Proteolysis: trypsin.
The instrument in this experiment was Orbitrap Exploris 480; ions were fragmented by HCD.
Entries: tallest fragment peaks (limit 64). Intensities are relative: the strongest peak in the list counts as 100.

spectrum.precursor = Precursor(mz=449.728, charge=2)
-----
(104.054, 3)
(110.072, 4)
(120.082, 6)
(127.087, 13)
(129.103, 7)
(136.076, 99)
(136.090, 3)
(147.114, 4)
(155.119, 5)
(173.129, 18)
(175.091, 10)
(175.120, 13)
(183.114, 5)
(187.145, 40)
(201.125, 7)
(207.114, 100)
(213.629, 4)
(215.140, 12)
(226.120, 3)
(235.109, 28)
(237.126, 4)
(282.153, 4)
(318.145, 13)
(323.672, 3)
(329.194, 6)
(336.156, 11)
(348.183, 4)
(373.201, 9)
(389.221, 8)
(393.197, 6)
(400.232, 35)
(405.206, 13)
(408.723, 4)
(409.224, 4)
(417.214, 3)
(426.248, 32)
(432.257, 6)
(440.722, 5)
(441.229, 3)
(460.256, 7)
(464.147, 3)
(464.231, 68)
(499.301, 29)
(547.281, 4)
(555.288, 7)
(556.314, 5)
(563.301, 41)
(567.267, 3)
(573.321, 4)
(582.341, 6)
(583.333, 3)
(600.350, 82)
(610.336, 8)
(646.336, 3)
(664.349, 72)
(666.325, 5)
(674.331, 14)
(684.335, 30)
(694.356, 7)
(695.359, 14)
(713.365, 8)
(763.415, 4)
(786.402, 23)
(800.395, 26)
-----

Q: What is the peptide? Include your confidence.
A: AYTVAM(+15.99)AR [99%]

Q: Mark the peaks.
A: {"104.054": "immonium M", "136.076": "immonium Y", "173.129": "internal-TV-CO", "175.120": "y1", "183.114": "internal-TV-H2O", "201.125": "internal-TV", "207.114": "a2", "235.109": "b2", "282.153": "y5 2+", "318.145": "b3-H2O", "323.672": "y6-H2O 2+", "329.194": "y3-CH4SO", "336.156": "b3", "393.197": "y3", "400.232": "y4-CH4SO", "405.206": "y7-H2O 2+", "417.214": "b4-H2O", "440.722": "parent-H2O 2+", "464.231": "y4", "499.301": "y5-CH4SO", "563.301": "y5", "600.350": "y6-CH4SO", "646.336": "y6-H2O", "664.349": "y6", "763.415": "y7-CH4SO"}

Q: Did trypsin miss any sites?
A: None were missed.

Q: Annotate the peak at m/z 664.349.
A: Assignment for m/z 664.349: y6, i.e. the last 6 residues (TVAMAR), charge 1+.